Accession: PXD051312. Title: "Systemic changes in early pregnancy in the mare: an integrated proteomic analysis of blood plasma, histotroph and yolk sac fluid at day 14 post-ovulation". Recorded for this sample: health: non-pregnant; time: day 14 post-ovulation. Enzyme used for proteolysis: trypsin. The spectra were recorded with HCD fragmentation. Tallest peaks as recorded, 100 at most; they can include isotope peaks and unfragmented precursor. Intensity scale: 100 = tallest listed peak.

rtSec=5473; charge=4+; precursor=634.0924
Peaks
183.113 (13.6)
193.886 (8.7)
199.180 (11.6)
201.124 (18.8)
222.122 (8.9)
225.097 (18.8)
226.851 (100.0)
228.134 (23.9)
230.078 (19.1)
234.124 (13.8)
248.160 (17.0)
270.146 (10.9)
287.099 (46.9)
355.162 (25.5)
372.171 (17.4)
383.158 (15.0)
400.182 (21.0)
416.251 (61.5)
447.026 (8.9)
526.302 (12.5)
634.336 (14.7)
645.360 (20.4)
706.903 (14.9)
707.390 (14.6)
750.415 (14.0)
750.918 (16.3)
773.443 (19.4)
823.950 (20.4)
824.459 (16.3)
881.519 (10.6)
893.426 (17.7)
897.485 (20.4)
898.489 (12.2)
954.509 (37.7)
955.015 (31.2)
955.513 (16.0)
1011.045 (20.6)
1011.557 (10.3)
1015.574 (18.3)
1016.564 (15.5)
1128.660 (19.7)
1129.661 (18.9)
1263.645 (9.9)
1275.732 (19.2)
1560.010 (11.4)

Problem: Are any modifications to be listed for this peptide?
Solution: No modification to report.

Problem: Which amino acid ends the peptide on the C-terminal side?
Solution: K, lysine.

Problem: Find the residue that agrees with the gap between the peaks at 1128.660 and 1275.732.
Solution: Gap of 147.072 observed, consistent with residue mass 147.068 for phenylalanine (F).

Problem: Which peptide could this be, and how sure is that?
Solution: IGNDLLNFFSHFIELKTQPATK
Est. probability: 99%
Not ruled out: none in contention

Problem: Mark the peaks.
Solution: 225.097 internal-SH, 228.134 internal-LN, 230.078 internal-ND, 248.160 y2, 270.146 internal-PAT, 287.099 internal-GND, 383.158 b4-NH3, 400.182 b4, 416.251 y4, 526.302 y5-H2O, 645.360 y6, 706.903 y12++, 750.415 y13++, 750.918 y13++ isotope, 773.443 y7, 823.950 y14++, 824.459 y14++ isotope, 897.485 y15++, 954.509 y16++, 955.015 y16++ isotope, 955.513 y16++ 2nd isotope, 1011.045 y17++, 1015.574 y9, 1128.660 y10, 1129.661 y10 isotope, 1275.732 y11

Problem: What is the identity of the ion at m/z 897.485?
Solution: Peak at m/z 897.485, assigned y15++: the last 15 residues (FFSHFIELKTQPATK), charge 2+.

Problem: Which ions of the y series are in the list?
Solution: y2, y4, y6, y7, y9, y10, y11, y12, y13, y14, y15, y16 and y17.